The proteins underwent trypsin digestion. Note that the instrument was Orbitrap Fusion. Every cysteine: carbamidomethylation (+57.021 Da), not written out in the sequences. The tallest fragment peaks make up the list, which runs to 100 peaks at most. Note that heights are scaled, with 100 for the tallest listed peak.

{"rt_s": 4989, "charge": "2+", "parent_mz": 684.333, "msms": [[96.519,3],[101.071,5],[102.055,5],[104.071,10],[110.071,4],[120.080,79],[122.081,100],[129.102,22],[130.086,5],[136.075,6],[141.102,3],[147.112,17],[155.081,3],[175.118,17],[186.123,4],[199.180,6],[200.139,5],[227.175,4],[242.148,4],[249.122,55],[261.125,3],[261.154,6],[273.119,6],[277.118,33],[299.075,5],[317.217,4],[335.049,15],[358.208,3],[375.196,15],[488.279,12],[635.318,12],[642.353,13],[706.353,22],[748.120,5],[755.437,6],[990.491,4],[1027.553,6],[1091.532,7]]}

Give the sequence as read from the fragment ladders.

At charge 2+, a precursor m/z of 684.333 gives a neutral mass of 1366.651 Da.

The y-ion series, read from the C-terminus, with a start of 19.018 (water plus a proton):
y1 147.112: +128.094 = K
y? 261.154: +114.042 = tentatively N, or G + G
y? 375.196: +114.042 = N
y? 488.279: +113.083 = L/I
y? 635.318: +147.039 = M(+15.99)
y? 706.353: +71.035 = A
y? 990.491: +284.138 = possibly F + H
y? 1091.532: +101.041 = T
Final y -> MH+: 276.13 = possibly E + F

Combined: [276.13 Da]T[284.138 Da]AM[+15.9949]LN[114.042 Da]K. These steps give only the mass of each gap. Each L may be isoleucine.

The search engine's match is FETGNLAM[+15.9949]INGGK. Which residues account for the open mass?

FE accounts for the 276.13 gap (calc. 276.111).
GNL accounts for the 284.138 gap (calc. 284.148).
GG accounts for the 114.042 gap (calc. 114.043).
Its calculated mass is 1366.655 Da, and the precursor gives 1366.651.

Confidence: 99%
Annotated peaks: 102.055 immonium E | 120.080 immonium F | 129.102 y1-H2O | 130.086 y1-NH3 | 147.112 y1 | 186.123 y2-H2O | 249.122 a2 | 261.125 int. M[+15.9949]I | 261.154 y3 | 273.119 int. TGN | 277.118 b2 | 375.196 y4 | 488.279 y5 | 635.318 y6 | 642.353 y7-CH4SO | 706.353 y7 | 755.437 y8-CH4SO | 990.491 y10 | 1027.553 y11-CH4SO | 1091.532 y11